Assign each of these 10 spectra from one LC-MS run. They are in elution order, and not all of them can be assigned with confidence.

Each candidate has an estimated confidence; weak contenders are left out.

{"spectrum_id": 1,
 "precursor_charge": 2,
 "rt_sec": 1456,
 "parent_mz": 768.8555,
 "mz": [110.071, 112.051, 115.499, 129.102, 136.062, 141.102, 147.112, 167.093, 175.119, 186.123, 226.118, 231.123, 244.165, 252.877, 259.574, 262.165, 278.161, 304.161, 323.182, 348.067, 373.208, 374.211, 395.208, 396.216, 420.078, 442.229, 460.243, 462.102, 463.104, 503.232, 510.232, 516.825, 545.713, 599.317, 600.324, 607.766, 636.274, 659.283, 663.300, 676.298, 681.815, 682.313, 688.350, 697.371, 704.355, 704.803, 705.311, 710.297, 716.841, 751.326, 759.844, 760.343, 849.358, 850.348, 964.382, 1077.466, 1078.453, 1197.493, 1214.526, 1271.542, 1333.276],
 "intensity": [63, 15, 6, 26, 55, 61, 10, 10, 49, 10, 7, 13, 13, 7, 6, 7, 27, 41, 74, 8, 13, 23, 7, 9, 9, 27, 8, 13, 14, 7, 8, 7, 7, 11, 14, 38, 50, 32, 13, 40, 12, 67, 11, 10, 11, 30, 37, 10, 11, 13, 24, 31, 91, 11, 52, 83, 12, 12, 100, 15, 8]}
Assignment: KH(cam)HLDGETEEER (55%); alternatively (cam)-KHHLDGETEEER (15%); alternatively K(cam)HHLDGETEEER (15%)
Positional isomers that this scan does not fully resolve.
Taxon: Mus musculus; Observed mass: 1535.696 Da
Fragment assignments (first sequence): y1 +R = 175.12 | y2 +E = 304.16 | y5 +TEE = 663.30 | y7 +GE = 849.36 | y8 +D = 964.38 | y9 +L = 1077.47 | y10 +H = 1214.53 | y10^2 = 607.77 | y11^2 +H(cam) = 704.80 | b2 +KH(cam) = 323.18 | b3 +H = 460.24 | b5 +LD = 688.35 | y10-NH3 = 1197.49 | b3-H2O = 442.23 | prec-H2O^2 = 759.84 | prec-NH3^2 = 760.34 | imm(H) = 110.07 | y11^2 13C = 705.31

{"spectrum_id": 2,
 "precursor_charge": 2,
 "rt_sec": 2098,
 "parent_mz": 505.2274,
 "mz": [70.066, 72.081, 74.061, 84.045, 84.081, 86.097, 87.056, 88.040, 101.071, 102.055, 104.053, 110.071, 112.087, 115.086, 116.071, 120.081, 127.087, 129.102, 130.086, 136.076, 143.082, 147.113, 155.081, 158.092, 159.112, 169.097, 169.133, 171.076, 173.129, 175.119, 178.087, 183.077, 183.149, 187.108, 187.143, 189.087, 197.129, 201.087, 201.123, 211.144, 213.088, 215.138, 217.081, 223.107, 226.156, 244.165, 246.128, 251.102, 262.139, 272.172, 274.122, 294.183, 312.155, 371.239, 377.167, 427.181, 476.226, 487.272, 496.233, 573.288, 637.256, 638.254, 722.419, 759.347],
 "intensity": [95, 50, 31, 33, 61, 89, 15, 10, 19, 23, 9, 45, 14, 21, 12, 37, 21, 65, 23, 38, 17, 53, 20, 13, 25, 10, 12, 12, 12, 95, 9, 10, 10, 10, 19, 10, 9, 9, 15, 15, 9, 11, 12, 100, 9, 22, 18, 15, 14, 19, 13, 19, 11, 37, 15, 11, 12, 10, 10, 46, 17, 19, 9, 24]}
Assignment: SYGEPVDDK (99%)
Elemental formula: C43H64N10O18; Precursor mass error: +0.2 ppm; Taxon: Mus musculus; Observed mass: 1008.440 Da
Fragment assignments: y1 +K = 147.11 | y2 +D = 262.14 | y3 +D = 377.17 | y4 +V = 476.23 | y5 +P = 573.29 | y7 +GE = 759.35 | b2 +SY = 251.10 | y1-H2O = 129.10 | y1-NH3 = 130.09 | a2 = 223.11 | int. PVD = 312.16 | int. PVDD = 427.18 | imm(P) = 70.07 | imm(V) = 72.08 | imm(E-H2O) = 84.05 | imm(K-NH3) = 84.08 | imm(D) = 88.04 | imm(E) = 102.06 | imm(Y) = 136.08

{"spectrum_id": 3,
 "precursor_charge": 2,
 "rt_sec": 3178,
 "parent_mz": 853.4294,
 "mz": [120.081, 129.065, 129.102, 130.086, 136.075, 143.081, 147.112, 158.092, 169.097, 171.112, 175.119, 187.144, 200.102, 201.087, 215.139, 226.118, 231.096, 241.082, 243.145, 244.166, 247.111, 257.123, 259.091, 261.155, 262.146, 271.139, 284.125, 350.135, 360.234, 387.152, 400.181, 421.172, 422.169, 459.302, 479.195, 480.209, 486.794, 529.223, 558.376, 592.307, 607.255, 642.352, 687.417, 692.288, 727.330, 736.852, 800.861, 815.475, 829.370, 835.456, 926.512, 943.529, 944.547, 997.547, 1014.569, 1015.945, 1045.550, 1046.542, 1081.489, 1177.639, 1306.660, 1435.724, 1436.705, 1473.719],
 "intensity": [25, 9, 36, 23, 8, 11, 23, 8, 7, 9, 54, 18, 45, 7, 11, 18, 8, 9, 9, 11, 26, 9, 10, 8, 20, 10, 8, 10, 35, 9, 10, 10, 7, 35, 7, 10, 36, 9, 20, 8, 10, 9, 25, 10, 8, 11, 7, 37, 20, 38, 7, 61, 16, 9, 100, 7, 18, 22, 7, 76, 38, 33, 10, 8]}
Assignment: AAGAEEYAQQEVVK(cam)R (90%)
Elemental formula: C72H116N22O26; Precursor mass error: +0.7 ppm; Taxon: Mus musculus; Observed mass: 1704.844 Da
Fragment assignments: y1 +R = 175.12 | y2 +K(cam) = 360.23 | y3 +V = 459.30 | y4 +V = 558.38 | y5 +E = 687.42 | y6 +Q = 815.48 | y7 +Q = 943.53 | y8 +A = 1014.57 | y9 +Y = 1177.64 | y10 +E = 1306.66 | y11 +E = 1435.72 | b2 +AA = 143.08 | b3 +G = 200.10 | b4 +A = 271.14 | b5 +E = 400.18 | b6 +E = 529.22 | b7 +Y = 692.29 | y1-NH3 = 158.09 | y7-NH3 = 926.51 | y8-NH3 = 997.55 | a4 = 243.15 | int. AG = 129.07 | int. AE = 201.09 | int. EE-CO = 231.10 | int. EE-H2O = 241.08 | int. QQ = 257.12 | int. EE = 259.09 | int. GAEE = 387.15 | imm(Y) = 136.08

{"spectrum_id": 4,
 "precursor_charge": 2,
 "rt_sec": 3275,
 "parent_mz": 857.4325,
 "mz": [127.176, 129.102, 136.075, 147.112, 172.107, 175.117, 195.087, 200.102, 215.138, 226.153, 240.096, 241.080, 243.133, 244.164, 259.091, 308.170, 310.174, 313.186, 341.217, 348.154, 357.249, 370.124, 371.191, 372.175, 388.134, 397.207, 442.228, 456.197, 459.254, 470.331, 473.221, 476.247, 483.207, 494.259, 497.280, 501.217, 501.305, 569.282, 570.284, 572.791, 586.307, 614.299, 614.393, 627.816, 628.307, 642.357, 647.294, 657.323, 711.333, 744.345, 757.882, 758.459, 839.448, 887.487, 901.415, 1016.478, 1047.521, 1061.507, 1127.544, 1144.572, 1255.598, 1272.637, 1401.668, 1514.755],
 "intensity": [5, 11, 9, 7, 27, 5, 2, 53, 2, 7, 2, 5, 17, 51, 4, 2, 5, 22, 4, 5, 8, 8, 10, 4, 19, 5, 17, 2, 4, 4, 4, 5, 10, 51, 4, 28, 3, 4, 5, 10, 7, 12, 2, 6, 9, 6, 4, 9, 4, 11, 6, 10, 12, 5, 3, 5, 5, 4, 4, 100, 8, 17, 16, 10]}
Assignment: (cam)-AALEQPC(cam)EGSLTRPK (70%); alternatively anything else (30%)
Observed mass: 1712.850 Da
Fragment assignments: y1 +K = 147.11 | y2 +P = 244.16 | y5 +LTR = 614.39 | y8 +EGS = 887.49 | y9 +C(cam) = 1047.52 | y10 +P = 1144.57 | y10^2 = 572.79 | y11 +Q = 1272.64 | y12 +E = 1401.67 | y13 +L = 1514.76 | y13^2 = 757.88 | b2 +(cam)-AA = 200.10 | b3 +L = 313.19 | b4 +E = 442.23 | b5 +Q = 570.28 | y1-H2O = 129.10 | y2-H2O = 226.15 | y10-NH3 = 1127.54 | y11-NH3 = 1255.60 | y11-H2O^2 = 627.82 | y11-NH3^2 = 628.31 | a2 = 172.11 | int. LT = 215.14 | int. LE = 243.13 | int. LEQ = 371.19

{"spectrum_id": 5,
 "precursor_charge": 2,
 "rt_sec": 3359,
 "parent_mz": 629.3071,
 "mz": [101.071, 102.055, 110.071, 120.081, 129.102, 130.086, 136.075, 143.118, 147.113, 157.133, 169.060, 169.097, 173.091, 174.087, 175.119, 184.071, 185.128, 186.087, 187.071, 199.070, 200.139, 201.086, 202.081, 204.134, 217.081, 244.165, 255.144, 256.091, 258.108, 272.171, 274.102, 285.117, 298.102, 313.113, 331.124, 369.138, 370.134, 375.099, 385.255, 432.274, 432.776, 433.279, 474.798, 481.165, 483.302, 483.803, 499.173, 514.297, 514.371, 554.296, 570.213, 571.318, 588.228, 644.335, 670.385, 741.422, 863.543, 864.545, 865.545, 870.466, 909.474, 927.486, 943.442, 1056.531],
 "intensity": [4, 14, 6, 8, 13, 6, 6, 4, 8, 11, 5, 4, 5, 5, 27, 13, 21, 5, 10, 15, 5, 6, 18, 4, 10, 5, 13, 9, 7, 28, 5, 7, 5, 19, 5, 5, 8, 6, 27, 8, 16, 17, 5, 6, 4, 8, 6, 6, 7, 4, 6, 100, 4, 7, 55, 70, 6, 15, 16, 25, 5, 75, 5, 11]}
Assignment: GGSQ(deam)GEAVGELPR (99%)
Elemental formula: C51H84N16O21; Precursor mass error: -0.0 ppm; Taxon: Mus musculus; Observed mass: 1256.600 Da
Fragment assignments: y1 +R = 175.12 | y2 +P = 272.17 | y3 +L = 385.26 | y4 +E = 514.30 | y5 +G = 571.32 | y6 +V = 670.39 | y7 +A = 741.42 | y8 +E = 870.47 | y9 +G = 927.49 | y10 +Q(deam) = 1056.53 | b3 +GGS = 202.08 | b4 +Q(deam) = 331.12 | b7 +GEA = 588.23 | y2-NH3 = 255.14 | y5-NH3 = 554.30 | y9-H2O = 909.47 | b3-H2O = 184.07 | b4-H2O = 313.11 | b5-H2O = 370.13 | b6-H2O = 499.17 | b7-H2O = 570.21 | a3 = 174.09 | int. EA-CO = 173.09 | int. Q(deam)G = 187.07 | int. SQ(deam)-H2O = 199.07 | int. EA = 201.09 | int. SQ(deam) = 217.08 | int. GSQ(deam)-H2O = 256.09 | int. GEA = 258.11 | int. GSQ(deam) = 274.10 | imm(E) = 102.06

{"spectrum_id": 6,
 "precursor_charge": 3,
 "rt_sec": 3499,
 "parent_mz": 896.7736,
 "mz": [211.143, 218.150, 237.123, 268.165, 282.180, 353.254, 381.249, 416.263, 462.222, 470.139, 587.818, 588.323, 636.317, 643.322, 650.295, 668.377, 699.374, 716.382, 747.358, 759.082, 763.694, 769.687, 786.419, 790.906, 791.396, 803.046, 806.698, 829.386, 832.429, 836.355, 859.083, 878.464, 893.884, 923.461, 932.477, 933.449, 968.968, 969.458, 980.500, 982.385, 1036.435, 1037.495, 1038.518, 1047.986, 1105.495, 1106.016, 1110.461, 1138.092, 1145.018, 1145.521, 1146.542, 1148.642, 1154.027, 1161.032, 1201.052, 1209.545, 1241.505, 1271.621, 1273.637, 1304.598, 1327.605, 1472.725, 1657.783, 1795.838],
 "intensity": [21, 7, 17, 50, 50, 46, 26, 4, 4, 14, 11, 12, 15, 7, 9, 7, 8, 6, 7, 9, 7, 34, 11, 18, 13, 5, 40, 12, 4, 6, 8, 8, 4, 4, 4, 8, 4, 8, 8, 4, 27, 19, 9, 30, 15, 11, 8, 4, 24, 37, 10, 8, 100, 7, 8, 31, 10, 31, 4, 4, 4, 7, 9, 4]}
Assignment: IPAVPN(deam)GTAAHGEAEPHGGHSGPELQR as its M+1 isotope (90%)
Elemental formula: C114H175N37O39; Taxon: Mus musculus; Observed mass: 2687.299 Da (M+1 peak)
Fragment assignments: y3 +LQR = 416.26 | y6 +GPE = 699.37 | y7 +S = 786.42 | y8 +H = 923.46 | y9 +G = 980.50 | y10 +G = 1037.50 | y12 +PH = 1271.62 | y12^2 = 636.32 | y16 = 1657.78 | y16^2 = 829.39 | y18^2 +AH = 933.45 | y19^2 +A = 968.97 | y21^2 +GT = 1047.99 | y22^2 +N(deam) = 1105.50 | y23^2 +P = 1154.03 | b2 +IP = 211.14 | b3 +A = 282.18 | b4 +V = 381.25 | y23-H2O^2 = 1145.02 | y23-NH3^2 = 1145.52 | a4 = 353.25 | int. PAV = 268.17

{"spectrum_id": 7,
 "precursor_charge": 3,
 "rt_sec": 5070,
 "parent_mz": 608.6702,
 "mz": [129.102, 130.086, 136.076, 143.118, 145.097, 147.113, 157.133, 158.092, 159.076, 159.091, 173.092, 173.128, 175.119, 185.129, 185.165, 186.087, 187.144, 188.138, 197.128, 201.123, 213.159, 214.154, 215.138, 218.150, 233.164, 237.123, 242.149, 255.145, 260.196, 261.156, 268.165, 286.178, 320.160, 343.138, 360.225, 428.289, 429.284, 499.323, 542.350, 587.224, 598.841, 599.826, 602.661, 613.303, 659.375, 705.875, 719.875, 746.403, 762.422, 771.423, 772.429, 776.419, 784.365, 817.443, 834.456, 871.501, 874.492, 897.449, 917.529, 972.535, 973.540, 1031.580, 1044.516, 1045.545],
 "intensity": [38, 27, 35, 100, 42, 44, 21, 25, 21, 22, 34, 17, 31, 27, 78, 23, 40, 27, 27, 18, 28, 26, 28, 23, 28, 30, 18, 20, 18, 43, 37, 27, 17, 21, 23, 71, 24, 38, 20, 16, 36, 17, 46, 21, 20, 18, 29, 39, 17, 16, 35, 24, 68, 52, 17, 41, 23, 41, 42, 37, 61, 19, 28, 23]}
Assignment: RESTRPPQPEFLLPR as its M+1 isotope (80%); alternatively anything else (20%)
Observed mass: 1822.989 Da (M+1 peak)
Fragment assignments: y1 +R = 175.12 | y7 = 871.50 | b12^2 = 719.88 | b13^2 +L = 776.42 | y1-NH3 = 158.09 | y2-NH3 = 255.15 | b5-NH3 = 613.30 | prec-NH3^3 = 602.66

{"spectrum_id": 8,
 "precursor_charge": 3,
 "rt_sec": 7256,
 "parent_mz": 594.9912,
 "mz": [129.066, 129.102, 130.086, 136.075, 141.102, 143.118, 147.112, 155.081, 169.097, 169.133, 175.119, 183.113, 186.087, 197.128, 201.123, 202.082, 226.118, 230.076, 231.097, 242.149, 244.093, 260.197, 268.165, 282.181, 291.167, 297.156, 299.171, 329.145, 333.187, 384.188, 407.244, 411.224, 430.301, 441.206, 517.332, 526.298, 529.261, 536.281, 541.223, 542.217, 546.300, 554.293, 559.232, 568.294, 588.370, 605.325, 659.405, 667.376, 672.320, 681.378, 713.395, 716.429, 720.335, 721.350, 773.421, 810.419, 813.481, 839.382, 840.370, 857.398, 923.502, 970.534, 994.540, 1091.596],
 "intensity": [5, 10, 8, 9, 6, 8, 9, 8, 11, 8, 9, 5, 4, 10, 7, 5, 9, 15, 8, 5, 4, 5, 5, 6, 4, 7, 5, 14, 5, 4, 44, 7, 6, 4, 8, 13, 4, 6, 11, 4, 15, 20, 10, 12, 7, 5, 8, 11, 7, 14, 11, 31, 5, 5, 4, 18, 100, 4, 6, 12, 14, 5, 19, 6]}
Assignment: N(deam)NVTEIQGIPGAASGLIK (60%); alternatively NN(deam)VTEIQGIPGAASGLIK (35%)
Positional isomers that this scan does not fully resolve.
Taxon: Mus musculus; Observed mass: 1781.952 Da
Fragment assignments (first sequence): y1 +K = 147.11 | y2 +I = 260.20 | y4 +GL = 430.30 | y5 +S = 517.33 | y6 +A = 588.37 | y7 +A = 659.41 | y8 +G = 716.43 | y9 +P = 813.48 | y9^2 = 407.24 | b2 +N(deam)N = 230.08 | b3 +V = 329.15 | b5 +TE = 559.23 | b6 +I = 672.32 | b8 +QG = 857.40 | y1-H2O = 129.10 | y1-NH3 = 130.09 | b5-H2O = 541.22 | b8-H2O = 839.38 | b8-NH3 = 840.37 | a2 = 202.08 | int. GA = 129.07 | int. PG = 155.08 | int. VT-H2O = 183.11 | int. QG = 186.09 | int. VT = 201.12 | int. PGA = 226.12 | int. TE = 231.10 | int. IQ = 242.15 | int. GIP = 268.17 | int. PGAA = 297.16 | int. IQG = 299.17 | int. PGAAS = 384.19 | int. PGAASG = 441.21

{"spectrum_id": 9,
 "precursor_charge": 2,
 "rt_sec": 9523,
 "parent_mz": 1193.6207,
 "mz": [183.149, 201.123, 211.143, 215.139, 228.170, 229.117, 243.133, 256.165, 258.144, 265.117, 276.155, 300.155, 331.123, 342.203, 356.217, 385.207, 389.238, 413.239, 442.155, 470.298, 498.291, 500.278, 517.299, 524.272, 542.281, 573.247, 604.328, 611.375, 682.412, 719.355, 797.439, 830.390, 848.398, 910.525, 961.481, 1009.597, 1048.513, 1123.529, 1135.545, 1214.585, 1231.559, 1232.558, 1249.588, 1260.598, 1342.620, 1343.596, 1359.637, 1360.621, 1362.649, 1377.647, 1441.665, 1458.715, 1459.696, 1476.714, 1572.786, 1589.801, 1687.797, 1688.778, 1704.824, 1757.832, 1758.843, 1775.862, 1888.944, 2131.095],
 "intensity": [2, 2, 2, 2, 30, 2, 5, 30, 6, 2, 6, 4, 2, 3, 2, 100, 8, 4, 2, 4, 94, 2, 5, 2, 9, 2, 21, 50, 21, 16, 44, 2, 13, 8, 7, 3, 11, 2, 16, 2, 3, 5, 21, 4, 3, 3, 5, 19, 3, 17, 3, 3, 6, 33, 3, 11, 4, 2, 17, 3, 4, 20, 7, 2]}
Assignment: (cam)-VVELLADIVQNSSLEDSQIEK (75%); alternatively anything else (25%)
Observed mass: 2385.227 Da
Fragment assignments: y2 +EK = 276.16 | y3 +I = 389.24 | y4 +Q = 517.30 | y5 +S = 604.33 | y6 +D = 719.36 | y7 +E = 848.40 | y8 +L = 961.48 | y9 +S = 1048.51 | y10 +S = 1135.55 | y11 +N = 1249.59 | y12 +Q = 1377.65 | y13 +V = 1476.71 | y14 +I = 1589.80 | y15 +D = 1704.82 | y16 +A = 1775.86 | y17 +L = 1888.94 | b2 +(cam)-VV = 256.17 | b3 +E = 385.21 | b4 +L = 498.29 | b5 +L = 611.38 | b6 +A = 682.41 | b7 +D = 797.44 | b8 +I = 910.53 | b9 +V = 1009.60 | y2-H2O = 258.14 | y7-H2O = 830.39 | y11-NH3 = 1232.56 | y12-H2O = 1359.64 | y12-NH3 = 1360.62 | y13-H2O = 1458.72 | y13-NH3 = 1459.70 | y15-NH3 = 1687.80 | y16-NH3 = 1758.84 | a2 = 228.17 | a4 = 470.30 | int. SL = 201.12 | int. EL-CO = 215.14 | int. VE = 229.12 | int. EL = 243.13 | int. LAD = 300.16 | int. DSQ = 331.12 | int. VEL = 342.20 | int. ELL = 356.22 | int. LLAD = 413.24

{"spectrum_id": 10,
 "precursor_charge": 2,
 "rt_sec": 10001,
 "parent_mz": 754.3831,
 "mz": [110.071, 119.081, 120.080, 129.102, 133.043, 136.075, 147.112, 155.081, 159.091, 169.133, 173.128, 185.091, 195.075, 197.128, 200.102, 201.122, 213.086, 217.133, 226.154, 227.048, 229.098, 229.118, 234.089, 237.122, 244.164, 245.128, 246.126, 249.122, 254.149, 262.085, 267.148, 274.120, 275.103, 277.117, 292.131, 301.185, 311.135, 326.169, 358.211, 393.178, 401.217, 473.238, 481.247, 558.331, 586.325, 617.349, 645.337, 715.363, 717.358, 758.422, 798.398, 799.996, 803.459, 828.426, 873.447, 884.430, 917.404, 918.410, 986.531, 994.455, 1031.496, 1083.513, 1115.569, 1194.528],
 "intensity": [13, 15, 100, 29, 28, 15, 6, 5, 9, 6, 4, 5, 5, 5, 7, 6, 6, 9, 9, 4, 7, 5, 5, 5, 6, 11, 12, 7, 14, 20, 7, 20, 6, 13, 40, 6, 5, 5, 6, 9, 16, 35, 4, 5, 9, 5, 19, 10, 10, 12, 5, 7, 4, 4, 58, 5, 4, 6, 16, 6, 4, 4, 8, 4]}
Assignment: (cam)-VPFPFLDIETC(cam)I (70%); alternatively anything else (30%)
Observed mass: 1506.752 Da
Fragment assignments: y2 +C(cam)I = 292.13 | y3 +T = 393.18 | b2 +(cam)-VP = 254.15 | b3 +F = 401.22 | b5 +PF = 645.34 | b6 +L = 758.42 | b7 +D = 873.45 | b8 +I = 986.53 | b9 +E = 1115.57 | y2-H2O = 274.12 | a1 = 129.10 | a2 = 226.15 | int. LD-CO = 201.12 | int. PF-CO = 217.13 | int. LD = 229.12 | int. TC(cam)-CO = 234.09 | int. PF = 245.13 | int. TC(cam) = 262.09 | int. PFL = 358.21 | int. PFLD = 473.24 | int. PFLDI = 586.33 | int. PFLDIE = 715.36 | int. PFPFLD = 717.36 | imm(F) = 120.08 | imm(C(cam)) = 133.04

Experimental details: Species of origin: Mus musculus. The proteins underwent trypsin digestion. Instrument used: Q Exactive Plus. Fragmentation used: HCD.